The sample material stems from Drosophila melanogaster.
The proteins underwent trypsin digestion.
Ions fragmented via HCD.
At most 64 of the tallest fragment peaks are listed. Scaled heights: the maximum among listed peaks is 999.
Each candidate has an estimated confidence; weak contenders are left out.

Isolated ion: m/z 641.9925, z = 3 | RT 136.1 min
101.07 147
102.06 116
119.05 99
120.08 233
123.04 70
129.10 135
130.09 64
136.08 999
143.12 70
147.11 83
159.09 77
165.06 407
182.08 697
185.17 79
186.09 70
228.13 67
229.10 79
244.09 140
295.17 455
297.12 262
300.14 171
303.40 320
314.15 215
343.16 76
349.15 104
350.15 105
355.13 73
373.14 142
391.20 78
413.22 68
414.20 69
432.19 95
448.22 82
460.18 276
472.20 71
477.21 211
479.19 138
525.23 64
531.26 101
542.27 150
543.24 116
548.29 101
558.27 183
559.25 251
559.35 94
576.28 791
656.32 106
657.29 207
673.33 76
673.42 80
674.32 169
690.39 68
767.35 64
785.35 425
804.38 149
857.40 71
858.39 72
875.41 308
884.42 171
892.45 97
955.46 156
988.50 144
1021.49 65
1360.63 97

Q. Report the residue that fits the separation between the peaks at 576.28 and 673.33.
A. Peak-to-peak difference 97.05; matches proline (P), residue mass 97.05.

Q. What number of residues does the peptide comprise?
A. 17 residues in total.

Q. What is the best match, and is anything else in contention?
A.
1. QGQYVPMAIEDQVAVIY: firm

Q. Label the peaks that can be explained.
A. a1 101.07 | imm. E 102.06 | imm. Y 136.08 | y1 182.08 | b2 186.09 | internal QV 228.13 | internal PM 229.10 | internal DQ 244.09 | y2 295.17 | b3-NH3 297.12 | internal PMA 300.14 | b3 314.15 | internal DQV 343.16 | internal GQY 349.15 | internal EDQ-H2O 355.13 | internal EDQ 373.14 | internal QYV 391.20 | internal PMAI 413.22 | internal DQVA 414.20 | internal GQYV 448.22 | b4-NH3 460.18 | internal EDQV 472.20 | b4 477.21 | internal PMAIE 542.27 | a5 548.29 | b5-H2O 558.27 | b5-NH3 559.25 | b5 576.28 | internal PMAIED 657.29 | b6 673.33 | b7 804.38 | b8-H2O 857.40 | b8 875.41 | b9 988.50 | b12 1360.63

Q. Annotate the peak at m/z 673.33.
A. Peak at m/z 673.33, assigned b6: the first 6 residues (QGQYVP), charge 1+.

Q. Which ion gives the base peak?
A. What appears at m/z 136.08 is imm. Y, namely the immonium ion of tyrosine.

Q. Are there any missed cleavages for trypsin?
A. No, none.